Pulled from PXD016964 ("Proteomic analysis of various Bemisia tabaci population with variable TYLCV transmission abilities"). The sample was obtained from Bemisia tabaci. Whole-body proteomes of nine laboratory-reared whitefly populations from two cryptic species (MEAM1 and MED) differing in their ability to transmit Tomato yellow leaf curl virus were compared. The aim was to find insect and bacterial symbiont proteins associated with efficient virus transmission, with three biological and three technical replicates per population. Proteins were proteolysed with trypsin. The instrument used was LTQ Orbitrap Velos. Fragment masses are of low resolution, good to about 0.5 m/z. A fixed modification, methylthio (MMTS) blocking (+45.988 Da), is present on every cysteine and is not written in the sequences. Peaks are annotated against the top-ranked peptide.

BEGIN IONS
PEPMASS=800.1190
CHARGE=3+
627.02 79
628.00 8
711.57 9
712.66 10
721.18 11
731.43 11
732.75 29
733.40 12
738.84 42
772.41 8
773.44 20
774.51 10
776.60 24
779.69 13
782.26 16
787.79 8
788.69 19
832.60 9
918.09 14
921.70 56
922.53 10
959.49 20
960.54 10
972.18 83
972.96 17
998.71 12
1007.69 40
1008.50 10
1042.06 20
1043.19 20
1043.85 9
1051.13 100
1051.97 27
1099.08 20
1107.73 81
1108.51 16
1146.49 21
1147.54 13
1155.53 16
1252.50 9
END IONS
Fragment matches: y7 773.44 | y9 +SV 959.49 | y11 +PV 1155.53 | y12 +P 1252.50 | y12 2+ 627.02 | y17 2+ 921.70 | y18 2+ +T 972.18 | y19 2+ +A 1007.69 | y20 2+ +S 1051.13 | y21 2+ +L 1107.73 | y22 3+ +I 776.60 | b11 1146.49 | b14-H2O 2+ 711.57 | y21 3+ or y14-H2O 2+ 738.84 | y7 M+1 774.51 | y9 M+1 960.54 | b11 M+1 1147.54
Top candidate: AILSATPLHQNPPVSVAEILAEK - 0.90
Modified residues: none; Elemental formula: C108H180N28O33; Calculated mass: 2397.3268 Da; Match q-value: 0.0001; From protein: Uncharacterized protein (BEMITA_LOCUS3209, A0A9P0CB43); Residues: 742-764; Observed mass: 2397.335 Da; Order not shown by the fragments: P7-N11, P13-V14, S15-V16, A17-K23